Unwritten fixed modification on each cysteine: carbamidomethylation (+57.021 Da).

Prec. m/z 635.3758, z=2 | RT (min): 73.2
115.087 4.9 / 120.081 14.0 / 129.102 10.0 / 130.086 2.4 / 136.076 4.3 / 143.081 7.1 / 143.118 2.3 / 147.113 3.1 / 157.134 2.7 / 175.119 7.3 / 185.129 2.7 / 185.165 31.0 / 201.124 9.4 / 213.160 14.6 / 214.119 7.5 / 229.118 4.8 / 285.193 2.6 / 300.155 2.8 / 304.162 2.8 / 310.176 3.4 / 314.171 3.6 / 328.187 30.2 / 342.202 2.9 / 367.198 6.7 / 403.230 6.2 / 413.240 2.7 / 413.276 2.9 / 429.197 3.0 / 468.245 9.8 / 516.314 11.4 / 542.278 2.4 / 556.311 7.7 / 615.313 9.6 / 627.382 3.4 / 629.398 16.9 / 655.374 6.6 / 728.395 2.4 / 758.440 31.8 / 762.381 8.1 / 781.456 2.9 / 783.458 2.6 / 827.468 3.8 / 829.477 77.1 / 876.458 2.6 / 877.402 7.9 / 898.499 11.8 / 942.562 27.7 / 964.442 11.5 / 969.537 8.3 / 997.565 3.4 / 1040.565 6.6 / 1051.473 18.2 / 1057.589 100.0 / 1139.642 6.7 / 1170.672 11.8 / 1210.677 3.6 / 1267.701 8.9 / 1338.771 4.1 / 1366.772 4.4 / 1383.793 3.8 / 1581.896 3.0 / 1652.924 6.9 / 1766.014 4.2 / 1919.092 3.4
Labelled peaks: 157.13 int(IA-CO), 175.12 y1, 185.13 int(IA), 185.17 a2, 201.12 int(LD-CO), 213.16 b2, 229.12 int(LD), 300.16 int(DIA), 304.16 y2, 310.18 b3-H2O, 314.17 int(IAE), 328.19 b3, 342.20 int(LDI), 403.23 y3, 413.24 int(LDIA), 429.20 int(DIAE), 516.31 y4, 629.40 y5, 758.44 y6, 829.48 y7, 942.56 y8, 1040.57 y9-NH3, 1057.59 y9, 1170.67 y10
Top candidate: VLDIAEILVER
Confidence: 0.99
PTMs: none | Monoisotopic mass: 1268.7340 Da | Intensity explained: 63% | Bond coverage: 10 of 10 | Order taken from the database: none

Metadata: Enzymatic digestion was performed using trypsin. Data acquired on Orbitrap Exploris 480.